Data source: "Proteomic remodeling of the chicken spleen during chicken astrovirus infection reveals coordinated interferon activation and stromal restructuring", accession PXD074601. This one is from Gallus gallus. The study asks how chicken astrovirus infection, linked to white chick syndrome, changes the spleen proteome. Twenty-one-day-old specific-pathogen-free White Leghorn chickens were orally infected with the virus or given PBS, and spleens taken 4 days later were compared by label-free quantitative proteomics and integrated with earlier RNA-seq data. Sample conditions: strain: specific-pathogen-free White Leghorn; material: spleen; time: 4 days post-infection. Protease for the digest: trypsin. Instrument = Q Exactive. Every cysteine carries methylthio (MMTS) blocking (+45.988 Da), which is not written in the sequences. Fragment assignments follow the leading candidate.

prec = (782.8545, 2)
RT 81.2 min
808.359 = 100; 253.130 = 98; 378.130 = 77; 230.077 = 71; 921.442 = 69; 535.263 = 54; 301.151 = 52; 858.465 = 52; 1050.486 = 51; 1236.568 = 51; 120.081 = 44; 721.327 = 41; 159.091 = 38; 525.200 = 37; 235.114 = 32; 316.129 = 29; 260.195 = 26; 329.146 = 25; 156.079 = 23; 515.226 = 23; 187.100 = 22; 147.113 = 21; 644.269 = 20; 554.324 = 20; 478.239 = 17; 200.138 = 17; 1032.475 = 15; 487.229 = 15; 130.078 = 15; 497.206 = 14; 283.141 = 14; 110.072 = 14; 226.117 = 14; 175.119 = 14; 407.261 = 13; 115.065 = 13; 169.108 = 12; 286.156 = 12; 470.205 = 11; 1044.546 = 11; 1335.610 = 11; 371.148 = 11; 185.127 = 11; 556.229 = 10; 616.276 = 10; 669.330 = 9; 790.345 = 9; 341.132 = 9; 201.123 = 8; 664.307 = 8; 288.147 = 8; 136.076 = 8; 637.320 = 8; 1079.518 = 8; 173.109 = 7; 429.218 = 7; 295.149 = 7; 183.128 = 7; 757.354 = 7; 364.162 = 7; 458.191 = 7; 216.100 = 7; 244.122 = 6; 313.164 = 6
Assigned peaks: y1 156.079 | y2 253.130 | y4 478.239 | y5 535.263 | y6 664.307 | y7 721.327 | y8 808.359 | y9 921.442 | y10 1050.486 | y11 1236.568 | b3 230.077 | b4 329.146 | b5 515.226 | b6 644.269 | b7 757.354 | y3-NH3 364.162 | y8-H2O 790.345 | y10-H2O 1032.475 | a4 301.151 | a5 487.229 | a6 616.276 | internal-IS 201.123 | internal-PQ 226.117 | internal-GPQ 283.141 | internal-VW 286.156 | internal-WE 316.129 | imm(H) 110.072 | imm(W) 159.091
Peptide: GGDVWEISGEGPQPH
Estimated confidence: 0.99
Close rivals: nothing close
Precursor error: -0.6 ppm
Intensity explained: 60%
Bonds covered: 11 of 14
Organism: Gallus gallus
Neutral mass: 1563.694 Da
Peptide ends: one end was not made by the enzyme